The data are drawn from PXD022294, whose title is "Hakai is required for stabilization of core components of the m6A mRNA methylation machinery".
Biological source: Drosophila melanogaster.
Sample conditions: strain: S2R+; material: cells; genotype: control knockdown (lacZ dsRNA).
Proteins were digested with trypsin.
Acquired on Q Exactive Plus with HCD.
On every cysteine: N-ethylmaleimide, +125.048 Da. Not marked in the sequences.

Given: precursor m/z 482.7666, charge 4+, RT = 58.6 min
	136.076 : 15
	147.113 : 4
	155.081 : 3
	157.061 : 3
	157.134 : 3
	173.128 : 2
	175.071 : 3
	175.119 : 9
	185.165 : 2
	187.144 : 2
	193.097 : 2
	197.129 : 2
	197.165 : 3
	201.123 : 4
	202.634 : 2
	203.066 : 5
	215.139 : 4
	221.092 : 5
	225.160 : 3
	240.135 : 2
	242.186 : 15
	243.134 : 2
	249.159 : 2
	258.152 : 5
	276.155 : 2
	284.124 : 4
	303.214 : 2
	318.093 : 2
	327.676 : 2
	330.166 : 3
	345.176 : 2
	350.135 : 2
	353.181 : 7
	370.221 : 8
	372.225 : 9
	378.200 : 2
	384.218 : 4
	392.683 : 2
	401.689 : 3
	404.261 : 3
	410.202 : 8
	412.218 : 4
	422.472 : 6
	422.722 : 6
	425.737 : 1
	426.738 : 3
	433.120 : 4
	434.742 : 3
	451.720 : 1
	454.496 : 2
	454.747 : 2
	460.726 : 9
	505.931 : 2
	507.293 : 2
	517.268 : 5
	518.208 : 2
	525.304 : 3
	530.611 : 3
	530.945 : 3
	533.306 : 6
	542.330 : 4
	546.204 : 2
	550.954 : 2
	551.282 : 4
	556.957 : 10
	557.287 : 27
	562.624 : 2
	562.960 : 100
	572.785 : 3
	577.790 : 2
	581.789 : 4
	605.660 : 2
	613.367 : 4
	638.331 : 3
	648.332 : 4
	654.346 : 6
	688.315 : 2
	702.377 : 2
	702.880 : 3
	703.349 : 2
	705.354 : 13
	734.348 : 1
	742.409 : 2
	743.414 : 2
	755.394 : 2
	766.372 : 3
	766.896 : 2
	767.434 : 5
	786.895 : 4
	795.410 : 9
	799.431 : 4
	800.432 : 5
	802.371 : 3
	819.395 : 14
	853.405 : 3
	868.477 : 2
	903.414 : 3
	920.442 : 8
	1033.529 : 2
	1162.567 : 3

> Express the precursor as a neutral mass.
The neutral mass is 1927.037 Da, from (m/z − 1.00728) × 4.

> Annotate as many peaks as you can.
175.119 (y1 +R), 303.214 (y2 +K), 404.261 (y3 +T), 202.634 (y3²⁺), 533.306 (y4 +E), 648.332 (y5 +D), 705.354 (y6 +G), 353.181 (y6²⁺), 819.395 (y7 +N), 410.202 (y7²⁺), 920.442 (y8 +T), 460.726 (y8²⁺), 1033.529 (y9 +I), 517.268 (y9²⁺), 1162.567 (y10 +E), 581.789 (y10²⁺), 638.331 (y11²⁺ +I), 702.377 (y12²⁺ +K), 766.896 (y13²⁺ +E), 795.410 (y14²⁺ +G), 530.611 (y14³⁺), 562.960 (y15³⁺ +P), 422.472 (y15⁴⁺), 605.660 (y16³⁺ +K), 454.496 (y16⁴⁺), 242.186 (b2 +LK), 525.304 (b5 +PGE), 258.152 (y4-H2O²⁺), 802.371 (y7-NH3), 401.689 (y7-NH3²⁺), 903.414 (y8-NH3), 451.720 (y8-H2O²⁺), 572.785 (y10-H2O²⁺), 786.895 (y14-NH3²⁺), 225.160 (b2-NH3), 507.293 (b5-H2O), 155.081 (internal PG), 187.144 (internal IT-CO), 197.129 (internal IT-H2O), 215.139 (internal IT), 243.134 (internal IE), 284.124 (internal PGE), 412.218 (internal KPGE), 654.346 (internal PGEKIE), 422.722 (y15⁴⁺ iso1), 454.747 (y16⁴⁺ iso1), 530.945 (y14³⁺ iso1), 702.880 (y12²⁺ iso1)

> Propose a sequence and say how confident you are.
1. LKPGEKIEITNGDETKR, 99%
Likely interfering peptide: YGEAGLPAGK (2+, m/z 481.75): 147.113 (y1), 221.092 (b2), 350.135 (b3), 372.225 (y4), 542.330 (y6), 613.367 (y7), 742.409 (y8), 799.431 (y9)